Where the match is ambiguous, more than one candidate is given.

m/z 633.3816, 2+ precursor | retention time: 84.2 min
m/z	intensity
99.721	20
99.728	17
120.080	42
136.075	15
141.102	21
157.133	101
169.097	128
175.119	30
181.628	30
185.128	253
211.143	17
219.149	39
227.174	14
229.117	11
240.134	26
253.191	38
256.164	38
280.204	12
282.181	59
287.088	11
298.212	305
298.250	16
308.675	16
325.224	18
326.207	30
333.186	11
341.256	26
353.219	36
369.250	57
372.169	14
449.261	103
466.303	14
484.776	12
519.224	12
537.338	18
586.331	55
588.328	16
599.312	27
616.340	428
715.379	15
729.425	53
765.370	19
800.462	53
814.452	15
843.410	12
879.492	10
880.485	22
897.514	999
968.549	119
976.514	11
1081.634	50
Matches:
  ALLAPAIPSVSAR | confident
Modifications: none | Precursor mass error: -1.3 ppm | Share of listed intensity explained: 86% | Backbone bonds with an ion: 8 of 12 | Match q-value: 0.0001 | Source protein: Dicarboxylate transporter 1, chloroplastic (DIT1, Q9LXV3) | Protein's organism: Arabidopsis thaliana
Labelled peaks:
  141.102 internal AP-CO
  157.133 a2
  169.097 internal AP
  175.119 y1
  185.128 b2
  211.143 internal IP
  227.174 internal LL
  240.134 internal APA
  280.204 b3-H2O
  282.181 internal LAP
  298.212 b3
  308.675 y6^2+
  333.186 y3
  341.256 a4
  353.219 internal LAPA
  369.250 b4
  449.261 y9^2+
  466.303 b5
  484.776 y10^2+
  537.338 b6
  599.312 y6-NH3
  616.340 y6
  729.425 y7
  800.462 y8
  880.485 y9-NH3
  897.514 y9
  968.549 y10
  1081.634 y11

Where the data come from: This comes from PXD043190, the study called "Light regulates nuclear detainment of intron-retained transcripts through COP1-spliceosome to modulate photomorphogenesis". Organism of origin: Arabidopsis thaliana. The sample: genotype: DCS1 overexpression (YFP tag); treatment: immunoprecipitation bait DCS1 (YFP tag). Enzyme: trypsin. Mass spectrometer: Orbitrap Fusion. Fragmentation method: HCD.